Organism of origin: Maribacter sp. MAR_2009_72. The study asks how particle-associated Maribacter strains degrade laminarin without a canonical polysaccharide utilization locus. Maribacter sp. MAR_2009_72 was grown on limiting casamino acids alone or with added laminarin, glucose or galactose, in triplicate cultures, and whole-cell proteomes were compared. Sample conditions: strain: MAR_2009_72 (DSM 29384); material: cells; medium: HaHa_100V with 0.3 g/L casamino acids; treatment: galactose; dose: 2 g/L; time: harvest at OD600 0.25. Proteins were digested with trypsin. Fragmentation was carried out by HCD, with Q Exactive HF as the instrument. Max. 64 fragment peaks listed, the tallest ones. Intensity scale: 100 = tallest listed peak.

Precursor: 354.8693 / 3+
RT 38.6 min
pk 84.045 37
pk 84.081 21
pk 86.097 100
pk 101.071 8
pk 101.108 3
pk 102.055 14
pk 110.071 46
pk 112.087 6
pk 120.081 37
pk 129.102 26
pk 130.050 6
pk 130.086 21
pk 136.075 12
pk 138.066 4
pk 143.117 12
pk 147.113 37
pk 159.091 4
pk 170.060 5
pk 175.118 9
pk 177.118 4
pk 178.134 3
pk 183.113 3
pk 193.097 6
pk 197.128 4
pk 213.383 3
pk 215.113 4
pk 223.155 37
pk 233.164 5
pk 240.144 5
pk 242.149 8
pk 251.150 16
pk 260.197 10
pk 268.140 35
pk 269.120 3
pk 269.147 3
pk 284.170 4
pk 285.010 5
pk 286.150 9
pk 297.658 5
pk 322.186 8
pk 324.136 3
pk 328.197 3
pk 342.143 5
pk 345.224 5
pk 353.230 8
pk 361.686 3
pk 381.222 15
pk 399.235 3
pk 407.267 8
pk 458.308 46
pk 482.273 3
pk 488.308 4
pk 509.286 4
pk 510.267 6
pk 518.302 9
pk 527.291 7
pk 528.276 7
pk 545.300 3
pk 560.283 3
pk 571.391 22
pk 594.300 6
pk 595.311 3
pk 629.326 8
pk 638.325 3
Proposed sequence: ERLEQFLK - almost certain
Modified residues: none
Formula: C48H79N13O14
Matched intensity: 55%
Bond coverage: 6 of 7
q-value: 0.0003
Residues whose order the peaks leave open: E1-R2
Peaks accounted for:
86.097,imm(L/I)
120.081,imm(F)
147.113,y1
84.045,imm(E-H2O)
268.140,b2-H2O
129.102,y1-H2O
84.081,imm(K-NH3)
130.086,y1-NH3
381.222,b3-H2O
102.055,a1
260.197,y2
286.150,b2
518.302,y4-NH3
407.267,y3
101.071,imm(Q)
528.276,b4
527.291,internal RLEQ
510.267,b4-H2O
112.087,imm(R-NH3)
399.235,b3
638.325,b5-H2O
101.108,imm(K)